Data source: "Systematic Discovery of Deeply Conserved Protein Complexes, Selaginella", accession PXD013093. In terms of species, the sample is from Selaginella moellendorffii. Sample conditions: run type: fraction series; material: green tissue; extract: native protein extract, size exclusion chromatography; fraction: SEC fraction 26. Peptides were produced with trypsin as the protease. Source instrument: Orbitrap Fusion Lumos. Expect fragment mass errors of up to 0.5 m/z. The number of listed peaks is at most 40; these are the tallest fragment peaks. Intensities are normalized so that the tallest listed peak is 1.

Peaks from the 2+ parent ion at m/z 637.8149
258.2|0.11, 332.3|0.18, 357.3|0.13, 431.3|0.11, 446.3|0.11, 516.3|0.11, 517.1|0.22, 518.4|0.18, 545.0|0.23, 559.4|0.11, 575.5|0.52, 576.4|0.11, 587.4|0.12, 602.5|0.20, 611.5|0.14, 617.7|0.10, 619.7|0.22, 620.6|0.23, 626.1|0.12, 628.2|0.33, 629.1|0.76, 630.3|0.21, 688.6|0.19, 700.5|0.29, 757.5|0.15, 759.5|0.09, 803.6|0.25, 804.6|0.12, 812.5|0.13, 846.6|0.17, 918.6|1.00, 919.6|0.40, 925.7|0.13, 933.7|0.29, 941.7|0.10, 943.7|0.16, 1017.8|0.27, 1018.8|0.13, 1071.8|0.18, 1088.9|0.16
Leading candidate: GEAVDDLGSVGAGK 0.99
Modifications: none
Mass error: +0.2 ppm
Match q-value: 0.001
Measured neutral mass: 1273.615 Da
Stretches of unproven order: G1-E2, G11-K14
Fragment matches:
258.2|0.11 = b3+, 332.3|0.18 = y4+, 357.3|0.13 = b4+, 431.3|0.11 = y5+, 446.3|0.11 = n/a, 516.3|0.11 = n/a, 517.1|0.22 = n/a, 518.4|0.18 = y6+, 545.0|0.23 = y12++, 559.4|0.11 = a6+, 575.5|0.52 = y7+, 576.4|0.11 = y7+ isotope, 587.4|0.12 = b6+, 602.5|0.20 = n/a, 611.5|0.14 = n/a, 617.7|0.10 = n/a, 619.7|0.22 = n/a, 620.6|0.23 = n/a, 626.1|0.12 = n/a, 628.2|0.33 = n/a, 629.1|0.76 = prec-H2O++, 630.3|0.21 = n/a, 688.6|0.19 = y8+, 700.5|0.29 = b7+, 757.5|0.15 = b8+, 759.5|0.09 = n/a, 803.6|0.25 = y9+, 804.6|0.12 = y9+ isotope, 812.5|0.13 = n/a, 846.6|0.17 = n/a, 918.6|1.00 = y10+, 919.6|0.40 = y10+ isotope, 925.7|0.13 = b10-H2O+, 933.7|0.29 = n/a, 941.7|0.10 = n/a, 943.7|0.16 = b10+, 1017.8|0.27 = y11+, 1018.8|0.13 = y11+ isotope, 1071.8|0.18 = n/a, 1088.9|0.16 = y12+